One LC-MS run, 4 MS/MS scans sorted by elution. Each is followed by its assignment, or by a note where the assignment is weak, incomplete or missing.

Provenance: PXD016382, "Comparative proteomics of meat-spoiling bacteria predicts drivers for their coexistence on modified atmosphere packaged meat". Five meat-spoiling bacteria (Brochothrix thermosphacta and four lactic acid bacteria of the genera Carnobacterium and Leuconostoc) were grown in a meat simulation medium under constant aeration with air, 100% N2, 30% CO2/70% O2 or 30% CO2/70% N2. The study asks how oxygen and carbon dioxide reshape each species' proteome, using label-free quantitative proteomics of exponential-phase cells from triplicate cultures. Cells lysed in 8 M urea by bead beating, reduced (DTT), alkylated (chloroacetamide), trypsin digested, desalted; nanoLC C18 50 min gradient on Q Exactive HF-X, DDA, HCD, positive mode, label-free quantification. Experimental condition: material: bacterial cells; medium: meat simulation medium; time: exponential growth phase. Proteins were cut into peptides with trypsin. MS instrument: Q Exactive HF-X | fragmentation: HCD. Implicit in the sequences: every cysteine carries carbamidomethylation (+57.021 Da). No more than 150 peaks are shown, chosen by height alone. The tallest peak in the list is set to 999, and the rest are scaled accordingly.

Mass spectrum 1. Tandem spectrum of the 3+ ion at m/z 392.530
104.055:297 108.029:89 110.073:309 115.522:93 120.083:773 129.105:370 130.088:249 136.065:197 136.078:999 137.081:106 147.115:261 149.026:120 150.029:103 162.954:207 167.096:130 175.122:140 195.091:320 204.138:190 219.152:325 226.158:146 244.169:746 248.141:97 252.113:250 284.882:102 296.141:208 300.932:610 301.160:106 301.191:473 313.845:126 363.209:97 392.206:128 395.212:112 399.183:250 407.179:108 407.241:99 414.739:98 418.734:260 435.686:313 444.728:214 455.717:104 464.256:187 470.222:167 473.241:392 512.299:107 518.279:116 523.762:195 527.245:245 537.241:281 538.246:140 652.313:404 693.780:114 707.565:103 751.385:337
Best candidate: not identified
Measured neutral mass: 1174.568 Da

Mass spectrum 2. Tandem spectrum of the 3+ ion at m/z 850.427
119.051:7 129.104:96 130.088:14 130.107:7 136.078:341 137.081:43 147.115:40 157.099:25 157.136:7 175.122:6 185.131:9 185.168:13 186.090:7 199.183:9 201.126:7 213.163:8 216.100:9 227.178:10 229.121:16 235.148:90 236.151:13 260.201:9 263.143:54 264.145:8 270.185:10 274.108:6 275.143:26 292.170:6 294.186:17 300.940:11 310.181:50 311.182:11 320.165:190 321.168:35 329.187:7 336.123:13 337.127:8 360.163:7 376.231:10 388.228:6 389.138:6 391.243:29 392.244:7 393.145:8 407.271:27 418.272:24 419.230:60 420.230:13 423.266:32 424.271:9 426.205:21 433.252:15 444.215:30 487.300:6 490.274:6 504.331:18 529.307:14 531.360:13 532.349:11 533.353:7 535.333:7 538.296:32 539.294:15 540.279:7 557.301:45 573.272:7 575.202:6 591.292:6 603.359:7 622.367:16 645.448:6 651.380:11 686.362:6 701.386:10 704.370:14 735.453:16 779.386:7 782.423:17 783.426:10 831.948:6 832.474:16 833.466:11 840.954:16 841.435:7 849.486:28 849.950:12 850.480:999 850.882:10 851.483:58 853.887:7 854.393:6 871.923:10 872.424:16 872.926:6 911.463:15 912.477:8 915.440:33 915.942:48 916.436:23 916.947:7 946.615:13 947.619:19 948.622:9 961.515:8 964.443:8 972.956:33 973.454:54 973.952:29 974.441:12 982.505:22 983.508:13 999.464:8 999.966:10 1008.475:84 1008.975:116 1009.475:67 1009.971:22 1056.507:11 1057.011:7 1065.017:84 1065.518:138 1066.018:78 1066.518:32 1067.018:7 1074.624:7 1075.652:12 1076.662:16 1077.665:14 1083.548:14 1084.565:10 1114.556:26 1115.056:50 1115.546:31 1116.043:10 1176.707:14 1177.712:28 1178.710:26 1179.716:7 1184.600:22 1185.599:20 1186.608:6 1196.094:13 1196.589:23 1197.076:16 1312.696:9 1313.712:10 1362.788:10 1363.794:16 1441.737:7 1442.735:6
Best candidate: unknown
Measured neutral mass: 2548.259 Da

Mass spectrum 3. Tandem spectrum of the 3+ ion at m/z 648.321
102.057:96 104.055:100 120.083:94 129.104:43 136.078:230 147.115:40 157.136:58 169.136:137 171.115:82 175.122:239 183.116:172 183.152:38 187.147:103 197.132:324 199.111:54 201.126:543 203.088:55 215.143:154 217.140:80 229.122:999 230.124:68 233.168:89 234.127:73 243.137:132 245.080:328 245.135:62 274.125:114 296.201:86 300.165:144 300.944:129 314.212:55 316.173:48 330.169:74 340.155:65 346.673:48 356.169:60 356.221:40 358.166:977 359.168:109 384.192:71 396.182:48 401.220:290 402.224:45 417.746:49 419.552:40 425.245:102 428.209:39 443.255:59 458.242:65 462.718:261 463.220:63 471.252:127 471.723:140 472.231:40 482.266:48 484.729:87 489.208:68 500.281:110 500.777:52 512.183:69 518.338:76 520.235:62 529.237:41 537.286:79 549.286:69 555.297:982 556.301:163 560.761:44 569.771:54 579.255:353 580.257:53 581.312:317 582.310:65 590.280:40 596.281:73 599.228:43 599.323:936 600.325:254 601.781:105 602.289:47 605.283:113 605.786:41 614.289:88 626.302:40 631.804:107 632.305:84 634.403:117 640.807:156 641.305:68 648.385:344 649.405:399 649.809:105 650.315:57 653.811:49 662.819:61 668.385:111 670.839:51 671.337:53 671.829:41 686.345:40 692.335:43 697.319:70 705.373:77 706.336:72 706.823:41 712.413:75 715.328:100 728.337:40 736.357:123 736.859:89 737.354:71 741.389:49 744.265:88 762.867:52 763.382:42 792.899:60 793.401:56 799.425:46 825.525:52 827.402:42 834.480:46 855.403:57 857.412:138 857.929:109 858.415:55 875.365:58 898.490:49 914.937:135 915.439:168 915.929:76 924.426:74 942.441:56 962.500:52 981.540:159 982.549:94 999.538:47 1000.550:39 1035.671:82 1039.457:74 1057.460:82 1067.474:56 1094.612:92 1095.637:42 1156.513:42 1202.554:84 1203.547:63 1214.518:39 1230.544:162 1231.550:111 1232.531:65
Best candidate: unknown
Measured neutral mass: 1941.941 Da

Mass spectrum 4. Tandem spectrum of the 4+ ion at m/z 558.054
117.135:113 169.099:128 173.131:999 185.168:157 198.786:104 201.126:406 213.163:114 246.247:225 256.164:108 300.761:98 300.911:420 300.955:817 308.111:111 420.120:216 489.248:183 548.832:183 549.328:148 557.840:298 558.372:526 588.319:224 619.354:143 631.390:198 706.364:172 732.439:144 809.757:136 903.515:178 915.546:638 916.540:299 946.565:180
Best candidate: no confident match
Measured neutral mass: 2228.187 Da